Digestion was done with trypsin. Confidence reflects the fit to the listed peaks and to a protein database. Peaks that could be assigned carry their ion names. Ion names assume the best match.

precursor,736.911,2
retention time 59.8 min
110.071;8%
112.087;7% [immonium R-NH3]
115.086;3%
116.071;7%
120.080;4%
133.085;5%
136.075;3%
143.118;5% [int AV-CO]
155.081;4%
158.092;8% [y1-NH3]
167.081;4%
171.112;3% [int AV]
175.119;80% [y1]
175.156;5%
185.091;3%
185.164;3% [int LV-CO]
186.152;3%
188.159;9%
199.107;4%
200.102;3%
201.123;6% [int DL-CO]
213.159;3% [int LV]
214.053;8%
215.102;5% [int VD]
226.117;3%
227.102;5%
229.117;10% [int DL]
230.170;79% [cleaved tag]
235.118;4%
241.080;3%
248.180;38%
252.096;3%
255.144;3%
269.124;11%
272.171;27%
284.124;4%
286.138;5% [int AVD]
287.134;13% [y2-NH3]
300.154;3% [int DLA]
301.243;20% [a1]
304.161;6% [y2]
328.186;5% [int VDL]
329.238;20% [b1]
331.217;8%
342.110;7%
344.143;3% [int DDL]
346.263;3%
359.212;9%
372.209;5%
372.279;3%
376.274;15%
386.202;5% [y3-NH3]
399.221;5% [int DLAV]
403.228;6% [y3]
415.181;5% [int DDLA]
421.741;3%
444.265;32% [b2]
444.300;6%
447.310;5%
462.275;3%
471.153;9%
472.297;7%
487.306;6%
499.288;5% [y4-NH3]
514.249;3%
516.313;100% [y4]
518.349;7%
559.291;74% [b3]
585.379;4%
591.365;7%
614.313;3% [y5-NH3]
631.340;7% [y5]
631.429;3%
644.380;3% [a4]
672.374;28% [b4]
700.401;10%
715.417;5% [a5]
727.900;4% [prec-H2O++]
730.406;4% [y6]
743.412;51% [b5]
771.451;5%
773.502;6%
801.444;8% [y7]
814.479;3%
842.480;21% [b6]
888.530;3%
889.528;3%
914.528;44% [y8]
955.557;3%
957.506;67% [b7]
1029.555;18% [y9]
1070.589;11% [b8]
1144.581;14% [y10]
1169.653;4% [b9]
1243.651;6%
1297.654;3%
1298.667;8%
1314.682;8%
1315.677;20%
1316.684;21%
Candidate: [+229.1629]-VDDLAVDLVER (99%)
Formula: C61[13C]4H110N15[15N]O22 | Explained intensity: 68% | Bonds covered: 10 of 10 | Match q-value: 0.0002 | Stretches of unproven order: none